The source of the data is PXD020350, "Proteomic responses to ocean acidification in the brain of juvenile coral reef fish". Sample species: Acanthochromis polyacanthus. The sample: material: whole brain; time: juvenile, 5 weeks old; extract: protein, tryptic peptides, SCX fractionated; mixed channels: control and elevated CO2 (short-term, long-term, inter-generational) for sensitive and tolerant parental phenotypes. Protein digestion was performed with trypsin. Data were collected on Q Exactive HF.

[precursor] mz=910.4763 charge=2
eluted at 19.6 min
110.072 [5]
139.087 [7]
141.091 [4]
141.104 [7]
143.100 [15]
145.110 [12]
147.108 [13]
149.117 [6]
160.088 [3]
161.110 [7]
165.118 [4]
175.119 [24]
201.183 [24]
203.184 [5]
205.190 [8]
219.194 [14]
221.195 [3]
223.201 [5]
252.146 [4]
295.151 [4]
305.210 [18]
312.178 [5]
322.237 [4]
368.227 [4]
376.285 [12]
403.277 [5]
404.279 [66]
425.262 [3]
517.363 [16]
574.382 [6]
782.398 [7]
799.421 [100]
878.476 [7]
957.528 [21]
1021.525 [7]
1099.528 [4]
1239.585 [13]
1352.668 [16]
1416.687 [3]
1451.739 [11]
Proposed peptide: (itraq8)-VLGM(ox)ANDPNYLHR (confidence 99%)
Modifications: an iTRAQ 8-plex tag on the N-terminus and oxidation on M4 | Calculated mass: 1818.9354 Da | Matched intensity: 67% | Bonds covered: 8 of 12 | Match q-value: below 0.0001 | Neutral mass: 1818.938 Da
Ion assignments: y_1 at 175.119 | y_2 at 312.178 | y_3 at 425.262 | y_6 at 799.421 | y_9 at 1099.528 | y_12 at 1416.687 | b_1 at 404.279 | b_2 at 517.363 | b_3 at 574.382 | b_7 at 1021.525 | y_2-NH3 at 295.151 | y_6-NH3 at 782.398 | y_11-CH4SO at 1239.585 | y_12-CH4SO at 1352.668 | b_7-CH4SO at 957.528 | a_1 at 376.285 | parent-CH4SO^2+ at 878.476 | immonium H at 110.072 | cleaved tag at 305.210